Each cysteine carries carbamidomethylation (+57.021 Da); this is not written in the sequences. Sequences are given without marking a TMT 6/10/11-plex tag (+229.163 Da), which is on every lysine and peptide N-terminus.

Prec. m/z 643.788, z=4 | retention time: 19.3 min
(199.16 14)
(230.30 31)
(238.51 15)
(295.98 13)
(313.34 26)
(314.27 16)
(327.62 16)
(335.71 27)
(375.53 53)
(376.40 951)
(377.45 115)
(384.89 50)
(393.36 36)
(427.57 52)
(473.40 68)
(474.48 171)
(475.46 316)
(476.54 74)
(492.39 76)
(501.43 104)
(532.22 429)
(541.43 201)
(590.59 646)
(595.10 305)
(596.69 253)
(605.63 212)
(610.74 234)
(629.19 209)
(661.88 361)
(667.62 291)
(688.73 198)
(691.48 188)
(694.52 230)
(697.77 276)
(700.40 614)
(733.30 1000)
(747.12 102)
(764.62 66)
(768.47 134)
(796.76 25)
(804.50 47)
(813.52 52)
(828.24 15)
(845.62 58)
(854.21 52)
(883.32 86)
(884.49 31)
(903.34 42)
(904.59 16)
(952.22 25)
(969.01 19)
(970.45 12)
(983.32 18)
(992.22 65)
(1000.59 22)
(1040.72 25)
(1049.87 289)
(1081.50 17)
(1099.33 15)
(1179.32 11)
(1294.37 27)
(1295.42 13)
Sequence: NS(ph)QEDS(ph)EDSEDKDVK
Estimated confidence: 70%
Not ruled out: NS(ph)QEDSEDS(ph)EDKDVK, 30%
Too few site-determining ions to place the modification firmly.
Organism: Homo sapiens
Precursor neutral mass: 2571.123 Da
Annotated peaks (first sequence): y1 at 376.40, y1 isotope at 377.45, y4^2+ at 474.48, y2 at 475.46, y2 isotope at 476.54, y5^2+ at 532.22, b3-98 or b7-98^2+ at 541.43, y3 or b7^2+ at 590.59, y6^2+ or y11-18^3+ at 596.69, b9^2+ at 691.48, y8^2+ at 697.77, b10-18^2+ at 747.12, b11-98^2+ at 764.62, b4 at 768.47, y10-98^2+ at 796.76, b11-18^2+ at 804.50, b11^2+ at 813.52, y10^2+ at 845.62, y11-98^2+ at 854.21, b5 at 883.32, b5 isotope at 884.49, y11^2+ at 903.34, b12^2+ at 992.22, b13-98^2+ at 1000.59, b13-18^2+ at 1040.72, b13^2+ or b14-98^2+ at 1049.87, b7-98 at 1081.50, b8 at 1294.37, b8 isotope at 1295.42

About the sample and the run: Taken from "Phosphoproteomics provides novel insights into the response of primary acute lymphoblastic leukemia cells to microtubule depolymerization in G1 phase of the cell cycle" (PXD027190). Sample species: Homo sapiens. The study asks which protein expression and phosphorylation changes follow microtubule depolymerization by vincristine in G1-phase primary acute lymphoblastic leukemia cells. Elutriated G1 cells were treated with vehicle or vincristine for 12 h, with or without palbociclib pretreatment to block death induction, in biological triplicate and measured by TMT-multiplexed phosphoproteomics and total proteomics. Sample conditions: strain: ALL-5 primary acute lymphoblastic leukemia cells; material: cells (G1 phase, elutriated); health: acute lymphoblastic leukemia; medium: Iscove's Modified Dulbecco's Medium with supplements; extract: phosphopeptide enriched (TiO2 and Fe-NTA). Enzyme: trypsin. Acquired on Orbitrap Fusion Lumos. Expect fragment mass errors of up to 0.5 m/z.